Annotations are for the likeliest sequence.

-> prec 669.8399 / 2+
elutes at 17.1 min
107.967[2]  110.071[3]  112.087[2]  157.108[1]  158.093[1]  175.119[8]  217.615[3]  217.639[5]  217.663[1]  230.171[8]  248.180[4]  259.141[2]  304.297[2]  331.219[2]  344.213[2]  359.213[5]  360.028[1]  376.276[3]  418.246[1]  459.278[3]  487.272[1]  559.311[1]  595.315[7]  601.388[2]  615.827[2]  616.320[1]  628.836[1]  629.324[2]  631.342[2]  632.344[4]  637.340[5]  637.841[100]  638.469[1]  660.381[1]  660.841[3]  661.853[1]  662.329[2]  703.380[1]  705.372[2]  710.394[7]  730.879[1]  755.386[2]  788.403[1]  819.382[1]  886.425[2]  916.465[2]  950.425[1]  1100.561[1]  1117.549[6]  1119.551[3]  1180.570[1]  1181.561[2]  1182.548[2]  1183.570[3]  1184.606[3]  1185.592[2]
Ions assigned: {"y1 +R": 175.119, "y6": 705.372, "b1 +(tmt)-E": 359.213, "b2 +Q": 487.272, "b5 +M(ox)GQ": 819.382, "b6 +M": 950.425, "y1-H2O": 157.108, "y1-NH3": 158.093, "y2-NH3": 259.141, "y7-CH4SO": 788.403, "y8-CH4SO": 916.465, "b5-CH4SO": 755.386, "b6-CH4SO": 886.425, "b8-CH4SO": 1100.561, "a1": 331.219, "a2": 459.278, "precursor-CH4SO 2+": 637.841, "Imm-R-NH3": 112.087, "cleaved tag": 230.171}
Best hit: (tmt)-EQM(ox)GQMLTR - highly likely
Modifications: a TMT 6/10/11-plex tag on the N-terminus and oxidation on M3; Molecular formula: C51[13C]4H96N15[15N]O18S2; Theoretical neutral mass: 1337.6634 Da; Mass error: +1.3 ppm; Matched intensity: 61%; Protein match: Glutamine-rich 1 (Qrich1, A0A8I6AW46); Observed mass: 1337.665 Da; Order not shown by the fragments: G4-Q5, L7-T8

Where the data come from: The biological material was derived from Rattus norvegicus. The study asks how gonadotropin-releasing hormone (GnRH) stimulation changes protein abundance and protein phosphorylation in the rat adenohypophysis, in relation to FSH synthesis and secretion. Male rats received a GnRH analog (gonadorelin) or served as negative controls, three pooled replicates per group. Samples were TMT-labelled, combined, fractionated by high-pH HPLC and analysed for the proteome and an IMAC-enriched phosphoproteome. Digestion enzyme: trypsin. Acquired on Q Exactive HF with HCD.